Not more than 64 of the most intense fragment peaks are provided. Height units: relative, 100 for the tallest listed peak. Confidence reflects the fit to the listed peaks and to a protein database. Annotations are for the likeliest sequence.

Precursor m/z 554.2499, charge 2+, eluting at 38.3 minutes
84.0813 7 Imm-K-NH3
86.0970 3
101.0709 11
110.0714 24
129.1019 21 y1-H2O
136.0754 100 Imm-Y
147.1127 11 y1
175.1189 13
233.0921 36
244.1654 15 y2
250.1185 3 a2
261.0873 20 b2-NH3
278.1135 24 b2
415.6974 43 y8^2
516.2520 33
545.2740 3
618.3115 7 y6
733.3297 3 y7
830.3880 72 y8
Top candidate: YNPDTDSAPK
Confidence: 0.99
Modified residues: none; Elemental formula: C47H70N12O19; Monoisotopic mass: 1106.4880 Da; Backbone bonds with an ion: 5 of 9; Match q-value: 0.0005; Source protein: Succinate dehydrogenase iron-sulfur subunit (sdhB, Q88FA8); Location: 9-18; Order not shown by the fragments: Y1-N2, T5-A8

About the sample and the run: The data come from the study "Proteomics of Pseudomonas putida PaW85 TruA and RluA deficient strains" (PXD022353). The sample derives from Pseudomonas putida KT2440. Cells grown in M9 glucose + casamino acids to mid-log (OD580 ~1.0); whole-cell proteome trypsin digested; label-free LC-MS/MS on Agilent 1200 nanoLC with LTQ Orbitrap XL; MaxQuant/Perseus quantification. Conditions of this sample: strain: PaW85 (KT2440 isogenic); material: whole cells; genotype: truA deletion; medium: M9 glucose + casamino acids; time: mid-log phase. For digestion, trypsin was used. Note that the instrument was LTQ Orbitrap XL.